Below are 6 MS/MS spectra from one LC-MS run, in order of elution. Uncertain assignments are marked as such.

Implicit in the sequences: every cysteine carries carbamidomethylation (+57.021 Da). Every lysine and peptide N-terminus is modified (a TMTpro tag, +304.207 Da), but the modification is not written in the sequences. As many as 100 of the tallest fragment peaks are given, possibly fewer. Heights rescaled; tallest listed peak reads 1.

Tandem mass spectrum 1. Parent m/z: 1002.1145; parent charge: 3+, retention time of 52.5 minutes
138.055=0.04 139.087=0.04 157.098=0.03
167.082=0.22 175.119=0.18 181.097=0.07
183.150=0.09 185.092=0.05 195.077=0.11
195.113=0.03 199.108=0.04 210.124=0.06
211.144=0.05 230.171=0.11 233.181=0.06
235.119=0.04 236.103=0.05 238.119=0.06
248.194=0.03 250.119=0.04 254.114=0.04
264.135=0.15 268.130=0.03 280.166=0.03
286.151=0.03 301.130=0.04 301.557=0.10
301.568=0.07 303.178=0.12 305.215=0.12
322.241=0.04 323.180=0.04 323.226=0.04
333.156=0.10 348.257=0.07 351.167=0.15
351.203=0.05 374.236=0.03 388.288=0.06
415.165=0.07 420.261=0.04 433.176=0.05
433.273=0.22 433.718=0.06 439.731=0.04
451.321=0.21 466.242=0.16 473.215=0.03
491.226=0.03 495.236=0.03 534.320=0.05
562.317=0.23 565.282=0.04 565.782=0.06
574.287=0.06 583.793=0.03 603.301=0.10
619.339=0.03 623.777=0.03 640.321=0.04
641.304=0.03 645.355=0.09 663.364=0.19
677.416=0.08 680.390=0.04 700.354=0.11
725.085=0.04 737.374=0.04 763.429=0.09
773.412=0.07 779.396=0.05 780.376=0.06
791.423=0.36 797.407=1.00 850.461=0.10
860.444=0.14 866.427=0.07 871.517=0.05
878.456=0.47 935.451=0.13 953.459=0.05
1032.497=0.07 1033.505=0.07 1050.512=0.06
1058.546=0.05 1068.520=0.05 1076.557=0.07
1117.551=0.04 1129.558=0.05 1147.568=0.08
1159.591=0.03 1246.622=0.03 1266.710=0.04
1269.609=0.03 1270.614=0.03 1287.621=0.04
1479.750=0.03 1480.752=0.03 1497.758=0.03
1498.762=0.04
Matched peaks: 175.119 is y1 +R, 303.178 is y2 +Q, 466.242 is y3 +Y, 603.301 is y4 +H, 700.354 is y5 +P, 797.407 is y6 +P, 433.273 is b1 +Q, 562.317 is b2 +E, 663.364 is b3 +T, 791.423 is b4 +Q, 878.456 is b5 +S, 1076.557 is b7 +PT, 286.151 is y2-NH3, 780.376 is y6-NH3, 866.427 is y7-H3PO4, 433.718 is y7-H3PO4^2, 953.459 is y8-H3PO4, 1050.512 is y9-H3PO4, 1147.568 is y10-H3PO4, 574.287 is y10-H3PO4^2, 645.355 is b3-H2O, 773.412 is b4-H2O, 860.444 is b5-H2O, 1058.546 is b7-H2O, 1159.591 is b8-CH4SO, 1246.622 is b9-CH4SO, 534.320 is a2, 763.429 is a4, 850.461 is a5, 157.098 is int SP-CO, 167.082 is int SP-H2O, 181.097 is int PT-H2O, 183.150 is int PL-CO, 185.092 is int SP, 195.113 is int PP, 199.108 is int PT, 211.144 is int PL, 235.119 is int PH, 301.130 is int HY, 433.176 is int SPTM(ox), 495.236 is int PPHY, 305.215 is whole tag
Proposed sequence: QETQSPTM(ox)SPLAS(ph)PPSS(ph)PPHYQR via the M+1 peak
How sure: 0.75
Next best: QETQSPTM(ox)S(ph)PLASPPSS(ph)PPHYQR via the M+1 peak (0.25)
Species: Mus musculus

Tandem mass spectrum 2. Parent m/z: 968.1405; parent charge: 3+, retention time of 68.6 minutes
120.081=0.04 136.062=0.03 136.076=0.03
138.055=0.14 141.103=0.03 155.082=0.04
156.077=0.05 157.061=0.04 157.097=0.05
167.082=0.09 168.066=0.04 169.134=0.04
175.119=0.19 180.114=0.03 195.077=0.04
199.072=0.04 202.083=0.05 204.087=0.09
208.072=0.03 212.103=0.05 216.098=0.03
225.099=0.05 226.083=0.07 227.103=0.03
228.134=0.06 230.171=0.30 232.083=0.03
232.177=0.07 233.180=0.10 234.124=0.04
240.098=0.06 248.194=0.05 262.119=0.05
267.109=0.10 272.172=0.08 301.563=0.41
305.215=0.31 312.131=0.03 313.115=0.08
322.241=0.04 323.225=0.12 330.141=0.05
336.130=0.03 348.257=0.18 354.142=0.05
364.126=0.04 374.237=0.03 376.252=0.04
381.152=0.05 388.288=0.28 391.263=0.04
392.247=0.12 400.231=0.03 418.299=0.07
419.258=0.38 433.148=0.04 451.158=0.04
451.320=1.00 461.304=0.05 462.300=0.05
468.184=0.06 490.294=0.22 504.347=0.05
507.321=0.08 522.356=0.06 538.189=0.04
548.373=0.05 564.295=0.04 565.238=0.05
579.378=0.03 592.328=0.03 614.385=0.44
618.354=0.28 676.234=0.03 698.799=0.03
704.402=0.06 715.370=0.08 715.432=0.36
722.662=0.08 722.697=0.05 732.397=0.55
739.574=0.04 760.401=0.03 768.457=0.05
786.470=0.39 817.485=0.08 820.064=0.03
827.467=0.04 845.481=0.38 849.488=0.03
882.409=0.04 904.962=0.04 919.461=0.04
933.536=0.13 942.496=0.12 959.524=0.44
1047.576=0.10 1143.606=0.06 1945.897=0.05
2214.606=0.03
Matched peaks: 451.320 is y1 +K, 614.385 is y2 +Y, 715.432 is y3 +T, 786.470 is y4 +A, 933.536 is y5 +F, 1047.576 is y6 +N, 419.258 is b1 +N, 490.294 is b2 +A, 618.354 is b3 +Q, 732.397 is b4 +N, 845.481 is b5 +I, 959.524 is b6 +N, 1143.606 is b8 +PS, 768.457 is y4-H2O, 715.370 is b4-NH3, 827.467 is b5-H2O, 942.496 is b6-NH3, 391.263 is a1, 462.300 is a2, 704.402 is a4, 817.485 is a5, 202.083 is int NS, 212.103 is int NP, 216.098 is int SQ, 228.134 is int NI, 234.124 is int NF-CO, 262.119 is int NF, 312.131 is int SQN-H2O, 330.141 is int SQN, 120.081 is F immonium, 136.076 is Y immonium, 305.215 is whole tag
Proposed sequence: NAQNINPSS(ph)SQNSQNFATYK via the M+1 peak
How sure: 0.30
Next best: NAQNINPSSSQNS(ph)QNFATYK via the M+1 peak (0.30); NAQNINPSSS(ph)QNSQNFATYK via the M+1 peak (0.30)
Species: Mus musculus

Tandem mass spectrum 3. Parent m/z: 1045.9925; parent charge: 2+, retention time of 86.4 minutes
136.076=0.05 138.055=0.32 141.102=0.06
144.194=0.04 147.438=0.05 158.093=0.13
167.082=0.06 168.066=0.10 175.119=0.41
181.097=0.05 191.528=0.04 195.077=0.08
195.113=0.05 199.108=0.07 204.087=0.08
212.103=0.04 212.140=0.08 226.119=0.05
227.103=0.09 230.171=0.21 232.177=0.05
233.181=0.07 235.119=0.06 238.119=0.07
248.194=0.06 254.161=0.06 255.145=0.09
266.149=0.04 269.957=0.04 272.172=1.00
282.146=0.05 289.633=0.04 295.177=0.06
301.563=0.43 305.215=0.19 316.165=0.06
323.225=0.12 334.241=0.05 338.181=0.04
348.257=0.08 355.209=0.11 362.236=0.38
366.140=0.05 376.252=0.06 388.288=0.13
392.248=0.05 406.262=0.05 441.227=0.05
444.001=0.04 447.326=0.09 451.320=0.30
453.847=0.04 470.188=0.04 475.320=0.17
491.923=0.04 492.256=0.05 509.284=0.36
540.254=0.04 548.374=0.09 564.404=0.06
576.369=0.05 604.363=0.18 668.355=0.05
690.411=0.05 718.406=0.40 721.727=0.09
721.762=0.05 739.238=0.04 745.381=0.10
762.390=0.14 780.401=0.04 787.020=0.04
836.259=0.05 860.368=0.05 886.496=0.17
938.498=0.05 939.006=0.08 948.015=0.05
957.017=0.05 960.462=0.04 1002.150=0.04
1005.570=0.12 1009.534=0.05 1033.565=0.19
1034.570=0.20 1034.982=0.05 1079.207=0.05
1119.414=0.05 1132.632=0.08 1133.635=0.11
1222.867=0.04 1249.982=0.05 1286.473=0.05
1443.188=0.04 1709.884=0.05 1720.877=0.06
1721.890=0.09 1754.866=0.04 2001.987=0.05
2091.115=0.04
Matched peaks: 175.119 is y1 +R, 272.172 is y2 +P, 362.236 is b1 +G, 475.320 is b2 +I, 604.363 is b3 +E, 718.406 is b4 +N, 886.496 is b6 +PA, 1033.565 is b7 +F, 1132.632 is b8 +V, 158.093 is y1-NH3, 254.161 is y2-H2O, 255.145 is y2-NH3, 355.209 is y3-H3PO4, 509.284 is y5-H3PO4, 860.368 is y8-H3PO4, 334.241 is a1, 447.326 is a2, 576.369 is a3, 690.411 is a4, 1005.570 is a7, 316.165 is int PAF, 305.215 is whole tag, 1034.570 is b7+i, 1133.635 is b8+i
Proposed sequence: GIENPAFVPSS(ph)PGT(ph)PR via the M+1 peak
How sure: 0.80
Next best: GIENPAFVPS(ph)SPGT(ph)PR via the M+1 peak (0.10)
Species: Mus musculus

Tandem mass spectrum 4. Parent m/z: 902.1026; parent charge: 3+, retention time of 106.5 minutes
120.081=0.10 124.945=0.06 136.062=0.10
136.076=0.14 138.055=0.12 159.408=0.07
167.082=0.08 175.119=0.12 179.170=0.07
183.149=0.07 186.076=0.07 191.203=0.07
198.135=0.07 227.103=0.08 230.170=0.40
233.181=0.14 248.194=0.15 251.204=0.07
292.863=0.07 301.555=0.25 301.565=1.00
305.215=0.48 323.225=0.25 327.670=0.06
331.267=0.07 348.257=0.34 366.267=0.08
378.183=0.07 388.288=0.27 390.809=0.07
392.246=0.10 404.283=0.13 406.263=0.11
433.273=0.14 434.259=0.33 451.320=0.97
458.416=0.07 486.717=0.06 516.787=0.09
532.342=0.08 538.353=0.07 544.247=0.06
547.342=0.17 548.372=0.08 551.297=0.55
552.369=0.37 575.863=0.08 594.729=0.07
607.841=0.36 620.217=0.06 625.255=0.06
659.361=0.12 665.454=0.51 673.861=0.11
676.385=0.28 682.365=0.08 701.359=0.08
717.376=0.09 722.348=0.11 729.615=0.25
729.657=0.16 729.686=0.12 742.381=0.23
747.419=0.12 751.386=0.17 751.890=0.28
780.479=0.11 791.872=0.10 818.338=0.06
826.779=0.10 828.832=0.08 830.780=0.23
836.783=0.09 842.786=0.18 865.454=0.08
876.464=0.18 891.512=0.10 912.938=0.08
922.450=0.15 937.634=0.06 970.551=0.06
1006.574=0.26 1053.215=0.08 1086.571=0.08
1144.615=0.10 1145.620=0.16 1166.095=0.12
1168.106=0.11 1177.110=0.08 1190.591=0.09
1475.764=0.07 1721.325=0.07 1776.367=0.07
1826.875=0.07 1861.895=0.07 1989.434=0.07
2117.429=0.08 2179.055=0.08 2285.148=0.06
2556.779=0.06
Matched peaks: 451.320 is y1 +K, 552.369 is y2 +T, 665.454 is y3 +L, 780.479 is y4 +D, 1006.574 is y6 +PE, 434.259 is b1 +E, 547.342 is b2 +L, 676.385 is b3 +E, 747.419 is b4 +A, 876.464 is b5 +E, 516.787 is b6^2 +R, 722.348 is b9^2 +S(ph)LM, 891.512 is y5-H2O, 551.297 is b7-H3PO4^2, 607.841 is b8-H3PO4^2, 406.263 is a1, 305.215 is whole tag
Proposed sequence: ELEAERS(ph)LMSS(ph)PEDLTK via the M+1 peak
How sure: 0.75
Next best: ELEAERS(ph)LMS(ph)SPEDLTK via the M+1 peak (0.25)
Species: Mus musculus

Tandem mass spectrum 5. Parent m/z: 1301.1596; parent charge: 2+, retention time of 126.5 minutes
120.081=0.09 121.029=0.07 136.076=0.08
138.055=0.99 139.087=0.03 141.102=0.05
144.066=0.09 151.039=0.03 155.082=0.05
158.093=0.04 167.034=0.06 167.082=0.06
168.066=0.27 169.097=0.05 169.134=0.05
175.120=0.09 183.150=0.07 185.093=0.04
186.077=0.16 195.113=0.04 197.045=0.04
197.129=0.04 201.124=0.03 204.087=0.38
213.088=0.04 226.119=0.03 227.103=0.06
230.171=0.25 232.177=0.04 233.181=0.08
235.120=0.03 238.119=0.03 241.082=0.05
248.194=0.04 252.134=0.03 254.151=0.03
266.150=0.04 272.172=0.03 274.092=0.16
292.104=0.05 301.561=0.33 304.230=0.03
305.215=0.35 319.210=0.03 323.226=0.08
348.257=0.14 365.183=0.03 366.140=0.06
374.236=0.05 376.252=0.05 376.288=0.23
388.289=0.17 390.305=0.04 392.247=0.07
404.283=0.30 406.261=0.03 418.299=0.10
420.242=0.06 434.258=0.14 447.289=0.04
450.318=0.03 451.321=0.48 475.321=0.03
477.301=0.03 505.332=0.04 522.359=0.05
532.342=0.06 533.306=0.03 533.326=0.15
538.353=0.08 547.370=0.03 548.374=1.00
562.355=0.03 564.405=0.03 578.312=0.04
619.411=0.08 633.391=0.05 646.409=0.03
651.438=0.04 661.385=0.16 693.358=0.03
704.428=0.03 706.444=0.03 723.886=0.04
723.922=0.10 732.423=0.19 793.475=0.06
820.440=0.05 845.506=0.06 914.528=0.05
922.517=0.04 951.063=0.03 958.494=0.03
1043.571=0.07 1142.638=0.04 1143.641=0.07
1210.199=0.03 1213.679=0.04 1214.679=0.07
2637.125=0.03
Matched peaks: 451.321 is y1 +K, 548.374 is y2 +P, 619.411 is y3 +A, 706.444 is y4 +S, 793.475 is y5 +S, 404.283 is b1 +V, 533.326 is b2 +E, 661.385 is b3 +Q, 732.423 is b4 +A, 845.506 is b5 +L, 914.528 is b6-H3PO4, 1043.571 is b7-H3PO4, 1142.638 is b8-H3PO4, 1213.679 is b9-H3PO4, 376.288 is a1, 505.332 is a2, 633.391 is a3, 704.428 is a4, 305.215 is whole tag, 1143.641 is b8-H3PO4+i, 1214.679 is b9-H3PO4+i
Proposed sequence: VEQALS(ph)EVASS(ph)LQSSAPK via the M+2 peak
How sure: 0.45
Next best: VEQALS(ph)EVAS(ph)SLQSSAPK via the M+2 peak (0.40); VEQALS(ph)EVAS(ph)SLQ(deam)SSAPK via the M+1 peak (0.10)
Species: Mus musculus

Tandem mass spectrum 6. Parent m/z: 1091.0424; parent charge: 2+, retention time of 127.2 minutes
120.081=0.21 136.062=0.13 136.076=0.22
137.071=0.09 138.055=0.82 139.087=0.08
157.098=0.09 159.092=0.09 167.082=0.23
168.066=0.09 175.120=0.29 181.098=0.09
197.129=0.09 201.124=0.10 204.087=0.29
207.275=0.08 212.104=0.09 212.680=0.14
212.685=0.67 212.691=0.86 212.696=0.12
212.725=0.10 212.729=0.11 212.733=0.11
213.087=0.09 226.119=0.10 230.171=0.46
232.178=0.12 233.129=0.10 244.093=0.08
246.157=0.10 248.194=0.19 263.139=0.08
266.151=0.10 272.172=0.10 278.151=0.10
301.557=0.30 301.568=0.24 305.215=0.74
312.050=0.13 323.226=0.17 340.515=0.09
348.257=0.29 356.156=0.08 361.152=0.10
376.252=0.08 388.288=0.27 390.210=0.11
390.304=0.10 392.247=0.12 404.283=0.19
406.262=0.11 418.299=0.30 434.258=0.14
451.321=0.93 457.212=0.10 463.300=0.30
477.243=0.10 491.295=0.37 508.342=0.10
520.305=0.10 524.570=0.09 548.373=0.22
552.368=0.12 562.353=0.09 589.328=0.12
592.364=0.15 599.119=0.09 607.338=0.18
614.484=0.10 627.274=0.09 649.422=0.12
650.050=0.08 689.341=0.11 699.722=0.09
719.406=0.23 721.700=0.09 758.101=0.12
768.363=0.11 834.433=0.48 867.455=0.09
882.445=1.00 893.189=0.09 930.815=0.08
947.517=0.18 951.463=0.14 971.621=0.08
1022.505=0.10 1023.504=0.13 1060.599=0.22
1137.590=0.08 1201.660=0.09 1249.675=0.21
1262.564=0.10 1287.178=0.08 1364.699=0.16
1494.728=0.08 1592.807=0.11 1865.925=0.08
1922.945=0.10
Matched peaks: 175.120 is y1 +R, 246.157 is y2 +A, 390.210 is y4 +GS, 477.243 is y5 +S, 882.445 is y9, 491.295 is b1 +W, 719.406 is b3 +LD, 834.433 is b4 +D, 947.517 is b5 +L, 1060.599 is b6 +L, 768.363 is y8-NH3, 951.463 is y10-H3PO4, 1022.505 is y11-H3PO4, 463.300 is a1, 356.156 is int PNSG, 159.092 is W immonium, 305.215 is whole tag, 1023.504 is y11-H3PO4+i
Proposed sequence: WLDDLLAS(ph)PPPNSGSAR via the M+1 peak
How sure: 0.99
Modified residues: phosphorylation on S8; Bond coverage: 10 of 16; Species: Mus musculus

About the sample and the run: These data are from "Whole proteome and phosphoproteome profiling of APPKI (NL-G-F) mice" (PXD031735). Sampled organism(s): Mus musculus. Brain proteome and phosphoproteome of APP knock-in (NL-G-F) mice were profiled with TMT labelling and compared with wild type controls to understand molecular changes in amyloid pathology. Sample conditions: material: brain. The digestion used trypsin. The fragmentation method was HCD, and the measurements were made on Q Exactive HF.